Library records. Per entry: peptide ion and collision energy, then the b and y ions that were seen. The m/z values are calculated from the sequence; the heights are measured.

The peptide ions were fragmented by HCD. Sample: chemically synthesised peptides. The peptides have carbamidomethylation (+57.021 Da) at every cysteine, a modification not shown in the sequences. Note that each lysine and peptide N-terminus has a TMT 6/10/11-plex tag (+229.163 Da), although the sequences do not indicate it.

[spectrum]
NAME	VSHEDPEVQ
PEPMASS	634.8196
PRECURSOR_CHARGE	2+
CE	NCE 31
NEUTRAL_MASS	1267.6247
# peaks
147.076: 110 y1
246.145: 130 y2
399.203: 430 b5^2
416.271: 20 b2
447.730: 210 b6^2
472.240: 270 y4
512.251: 800 b7^2
561.785: 290 b8^2
682.372: 50 b4
797.399: 1000 b5
1023.494: 110 b7
1122.563: 20 b8

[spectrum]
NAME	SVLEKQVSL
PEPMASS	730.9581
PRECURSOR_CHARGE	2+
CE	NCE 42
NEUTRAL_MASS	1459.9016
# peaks
132.102: 20 y1
219.134: 70 y2
317.202: 1000 b1
318.202: 70 y3
402.263: 10 y5^2
416.271: 780 b2
508.331: 380 b5^2
529.355: 480 b3
572.361: 680 b6^2
572.861: 260 y8^2
621.895: 170 b7^2
658.397: 500 b4
665.411: 90 b8^2
803.519: 170 y5
932.561: 110 y6
1015.655: 10 b5
1045.646: 80 y7
1143.714: 20 b6
1144.714: 50 y8

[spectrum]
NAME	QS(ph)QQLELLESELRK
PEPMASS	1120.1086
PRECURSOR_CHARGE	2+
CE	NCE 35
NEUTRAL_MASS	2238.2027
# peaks
358.229: 1000 b1
376.276: 950 y1
645.461: 730 y3
781.344: 190 b4
861.536: 480 y5
941.498: 160 y13^2
990.578: 220 y6
1103.662: 240 y7
1216.746: 430 y8
1345.789: 170 y9
1458.873: 220 y10

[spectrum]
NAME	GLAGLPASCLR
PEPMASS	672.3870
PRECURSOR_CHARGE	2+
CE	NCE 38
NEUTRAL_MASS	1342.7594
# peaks
175.119: 670 y1
287.192: 600 b1
288.203: 220 y2
400.276: 450 b2
448.234: 30 y3
471.313: 320 b3
528.334: 750 b4
535.266: 40 y4
606.303: 40 y5
641.418: 1000 b5
703.356: 300 y6
809.508: 120 b7
816.440: 40 y7
873.461: 130 y8
896.540: 90 b8
944.498: 130 y9
1056.571: 50 b9
1057.582: 100 y10
1169.655: 90 b10

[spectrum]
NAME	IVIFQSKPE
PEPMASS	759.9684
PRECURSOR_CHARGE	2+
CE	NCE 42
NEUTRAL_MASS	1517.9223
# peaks
148.060: 40 y1
245.113: 120 y2
343.254: 940 b1
442.323: 1000 b2
555.407: 610 b3
602.371: 140 y3
637.915: 120 b7^2
689.403: 190 y4
702.475: 310 b4
817.462: 120 y5
830.534: 250 b5
917.566: 150 b6
964.530: 250 y6
1077.614: 120 y7
1176.683: 100 y8

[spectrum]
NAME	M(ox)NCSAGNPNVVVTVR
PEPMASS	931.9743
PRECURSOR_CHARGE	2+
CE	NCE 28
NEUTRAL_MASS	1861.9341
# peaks
175.119: 810 y1
274.187: 110 y2
375.235: 390 y3
377.206: 460 b1
474.303: 340 y4
491.249: 110 b2
573.372: 420 y5
651.279: 230 b3
672.440: 100 y6
738.311: 120 b4
809.348: 270 b5
883.536: 1000 y8
980.413: 740 b7
1054.600: 370 y10
1125.637: 290 y11
1212.670: 230 y12
1290.577: 160 b10
1389.645: 130 b11
1486.743: 200 y14

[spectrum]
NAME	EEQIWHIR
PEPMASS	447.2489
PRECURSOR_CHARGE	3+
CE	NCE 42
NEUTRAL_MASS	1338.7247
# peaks
175.119: 730 y1
213.135: 180 y3^2
288.203: 420 y2
306.174: 10 y4^2
359.213: 650 b1
425.262: 700 y3
488.255: 1000 b2
611.341: 400 y4
616.314: 680 b3
724.425: 40 y5
729.398: 60 b4

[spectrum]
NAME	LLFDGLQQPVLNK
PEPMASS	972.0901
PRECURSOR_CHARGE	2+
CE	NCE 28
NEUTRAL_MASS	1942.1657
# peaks
343.254: 270 b1
376.276: 220 y1
456.338: 340 b2
490.319: 230 y2
603.403: 440 y3
718.434: 1000 b4
775.455: 110 b5
799.524: 840 y5
888.539: 270 b6
927.582: 190 y6
1016.598: 280 b7
1055.641: 170 y7
1144.656: 540 b8
1168.725: 50 y8
1225.747: 660 y9
1340.774: 220 y10
1453.862: 70 b11
1487.842: 140 y11
1567.905: 50 b12
1600.926: 100 y12

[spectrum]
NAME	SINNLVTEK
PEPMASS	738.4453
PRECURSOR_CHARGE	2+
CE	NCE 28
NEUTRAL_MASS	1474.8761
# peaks
317.202: 410 b1
376.276: 1000 y1
430.286: 400 b2
505.318: 310 y2
544.329: 230 b3
606.366: 790 y3
658.372: 400 b4
705.434: 490 y4
771.456: 560 b5
818.518: 250 y5
870.525: 600 b6
932.561: 180 y6
971.572: 100 b7
1046.604: 270 y7
1100.615: 220 b8
1159.688: 220 y8

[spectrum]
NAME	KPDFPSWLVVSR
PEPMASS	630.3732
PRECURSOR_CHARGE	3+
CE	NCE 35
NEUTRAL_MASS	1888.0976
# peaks
175.119: 70 y1
262.151: 10 y2
294.218: 170 b1^2
361.219: 20 y3
400.258: 1000 b3^2
460.288: 50 y4
472.272: 20 y8^2
473.792: 110 b4^2
522.318: 30 b5^2
565.834: 50 b6^2
573.372: 40 y5
587.428: 50 b1
651.846: 10 y11^2
658.874: 80 b7^2
715.416: 90 b8^2
759.451: 20 y6
764.950: 50 b9^2
799.508: 20 b3
814.484: 10 b10^2
846.483: 30 y7
858.000: 10 b11^2
943.536: 70 y8
946.576: 10 b4
1090.604: 140 y9
1302.684: 50 y11

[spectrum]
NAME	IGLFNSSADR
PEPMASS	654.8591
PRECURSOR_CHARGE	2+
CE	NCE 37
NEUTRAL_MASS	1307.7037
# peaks
175.119: 1000 y1
290.146: 30 y2
343.254: 290 b1
361.183: 50 y3
400.276: 240 b2
448.215: 60 y4
513.360: 430 b3
535.247: 80 y5
649.290: 80 y6
660.428: 300 b4
774.471: 230 b5
796.358: 160 y7
861.503: 120 b6
909.442: 70 y8
948.535: 90 b7
966.464: 650 y9
1019.572: 50 b8
1134.599: 340 b9